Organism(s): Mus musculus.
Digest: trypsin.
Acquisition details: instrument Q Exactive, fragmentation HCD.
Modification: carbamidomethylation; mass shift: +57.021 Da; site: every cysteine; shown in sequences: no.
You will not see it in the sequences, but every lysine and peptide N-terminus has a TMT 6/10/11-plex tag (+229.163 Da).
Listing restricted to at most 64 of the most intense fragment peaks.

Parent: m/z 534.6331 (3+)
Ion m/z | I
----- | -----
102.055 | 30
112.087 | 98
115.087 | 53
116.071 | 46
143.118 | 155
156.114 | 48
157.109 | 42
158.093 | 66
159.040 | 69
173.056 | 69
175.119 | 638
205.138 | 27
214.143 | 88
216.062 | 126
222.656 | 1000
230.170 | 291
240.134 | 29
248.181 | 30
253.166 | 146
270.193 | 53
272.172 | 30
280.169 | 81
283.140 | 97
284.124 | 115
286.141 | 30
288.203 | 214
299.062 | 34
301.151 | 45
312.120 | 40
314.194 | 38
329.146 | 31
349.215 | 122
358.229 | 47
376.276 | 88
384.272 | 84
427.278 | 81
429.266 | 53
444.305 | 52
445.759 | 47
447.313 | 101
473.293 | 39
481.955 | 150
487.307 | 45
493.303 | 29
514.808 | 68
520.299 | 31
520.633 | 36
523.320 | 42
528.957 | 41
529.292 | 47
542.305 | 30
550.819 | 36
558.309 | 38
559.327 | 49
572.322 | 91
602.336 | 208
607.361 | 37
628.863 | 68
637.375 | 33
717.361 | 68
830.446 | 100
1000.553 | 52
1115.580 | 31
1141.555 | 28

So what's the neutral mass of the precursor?
1600.877 Da [(m/z − 1.00728) × 3].

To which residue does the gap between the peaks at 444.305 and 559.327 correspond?
The gap is 115.022, which matches aspartate (D), residue mass 115.027.

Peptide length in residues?
11 residues in total.

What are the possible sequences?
{"TIDQNLEDLRR": 0.98}

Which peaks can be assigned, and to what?
immonium E 102.055
immonium R-NH3 112.087
y1-H2O 157.109
y1-NH3 158.093
y1 175.119
y3-NH3^2+ 214.143
y3^2+ 222.656
cleaved tag 230.170
y4^2+ 280.169
y2-NH3 314.194
y3-NH3 427.278
b2 444.305
parent-NH3^3+ 528.957
parent-NH3^3+ 13C 529.292
y4-NH3 542.305
b3 559.327
b8-NH3 1141.555